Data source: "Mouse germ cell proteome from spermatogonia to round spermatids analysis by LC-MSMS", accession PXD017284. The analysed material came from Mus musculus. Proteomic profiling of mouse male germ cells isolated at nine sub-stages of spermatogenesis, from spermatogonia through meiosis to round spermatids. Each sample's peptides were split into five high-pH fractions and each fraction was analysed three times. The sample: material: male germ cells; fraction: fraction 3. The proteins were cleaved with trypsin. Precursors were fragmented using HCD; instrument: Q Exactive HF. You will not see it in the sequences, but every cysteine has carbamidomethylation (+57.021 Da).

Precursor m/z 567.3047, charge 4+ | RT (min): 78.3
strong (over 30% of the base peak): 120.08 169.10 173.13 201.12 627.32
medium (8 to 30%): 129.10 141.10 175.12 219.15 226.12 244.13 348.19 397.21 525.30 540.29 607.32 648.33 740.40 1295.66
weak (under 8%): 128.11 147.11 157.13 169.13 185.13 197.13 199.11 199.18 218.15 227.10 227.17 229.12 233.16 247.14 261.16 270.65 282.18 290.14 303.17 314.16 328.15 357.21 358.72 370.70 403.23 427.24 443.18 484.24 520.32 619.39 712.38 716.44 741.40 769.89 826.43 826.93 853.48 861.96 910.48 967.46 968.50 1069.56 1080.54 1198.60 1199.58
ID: SLFVPALDKPETDLLSHLDR
Assignment confidence: 99%
Could also be: nothing close
Mods: none; Calculated mass: 2265.2005 Da; Precursor error: -4.8 ppm; Backbone bonds with an ion: 18 of 19; Protein: Dual specificity protein phosphatase 12 (Dusp12, Q9D0T2); Order not fixed by the main ion series: S1-L2
Ion assignments: 120.08 -> immonium F | 141.10 -> internal PA-CO | 157.13 -> internal AL-CO | 169.10 -> internal PA | 169.13 -> internal VP-CO | 173.13 -> a2 | 175.12 -> y1 | 185.13 -> internal AL | 197.13 -> internal VP | 199.11 -> internal PE-CO | 199.18 -> internal LL-CO | 201.12 -> b2 | 219.15 -> internal FV-CO | 227.10 -> internal PE | 227.17 -> internal LL | 229.12 -> internal LD | 233.16 -> internal LF-CO | 244.13 -> internal DK | 247.14 -> internal FV | 261.16 -> internal LF | 270.65 -> y4^2 | 282.18 -> internal PAL | 290.14 -> y2 | 314.16 -> y5^2 | 328.15 -> internal PET | 348.19 -> b3 | 357.21 -> internal LDK | 370.70 -> y6^2 | 397.21 -> internal PALD | 403.23 -> y3 | 427.24 -> y7^2 | 443.18 -> internal PETD | 525.30 -> internal PALDK | 540.29 -> y4 | 607.32 -> y16^3 | 627.32 -> y5 | 648.33 -> y11^2 | 712.38 -> y12^2 | 740.40 -> y6 | 769.89 -> y13^2 | 826.43 -> y14^2 | 853.48 -> y7 | 861.96 -> y15^2 | 910.48 -> y16^2 | 968.50 -> y8 | 1069.56 -> y9 | 1198.60 -> y10 | 1295.66 -> y11